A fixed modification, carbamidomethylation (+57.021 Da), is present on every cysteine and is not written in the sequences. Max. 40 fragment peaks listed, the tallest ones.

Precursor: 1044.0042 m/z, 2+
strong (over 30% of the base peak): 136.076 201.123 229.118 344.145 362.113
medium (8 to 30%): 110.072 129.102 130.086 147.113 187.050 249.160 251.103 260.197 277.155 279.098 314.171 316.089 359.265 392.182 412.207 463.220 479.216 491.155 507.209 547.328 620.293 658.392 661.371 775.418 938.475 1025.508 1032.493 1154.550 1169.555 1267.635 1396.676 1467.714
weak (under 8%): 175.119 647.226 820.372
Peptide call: DLDYLAELESYNNGMVLK 0.99
Calculated monoisotopic mass: 2085.9929 Da; Bonds covered: 15 of 17; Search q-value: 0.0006; Stretches of unproven order: D1-L2, G14-M15
Matched peaks: y1-H2O = 129.102 | y1-NH3 = 130.086 | imm Y = 136.076 | y1 = 147.113 | a2 = 201.123 | b2 = 229.118 | int(YL-CO) = 249.160 | int(SY) = 251.103 | y2 = 260.197 | int(YL) = 277.155 | int(DY) = 279.098 | int(LAE) = 314.171 | b3 = 344.145 | y3 = 359.265 | int(LDY) = 392.182 | int(DYLA) = 463.220 | a4 = 479.216 | b4 = 507.209 | y5 = 547.328 | b5 = 620.293 | y6 = 661.371 | y7 = 775.418 | b7 = 820.372 | y8 = 938.475 | y9 = 1025.508 | y10 = 1154.550 | y11 = 1267.635 | y12 = 1396.676 | y13 = 1467.714

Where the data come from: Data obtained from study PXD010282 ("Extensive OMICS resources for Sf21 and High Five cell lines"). The study covers Spodoptera frugiperda and Trichoplusia ni. Enzyme used for proteolysis: trypsin. Fragment peaks have been charge-reduced to 1+ wherever their charge could be determined.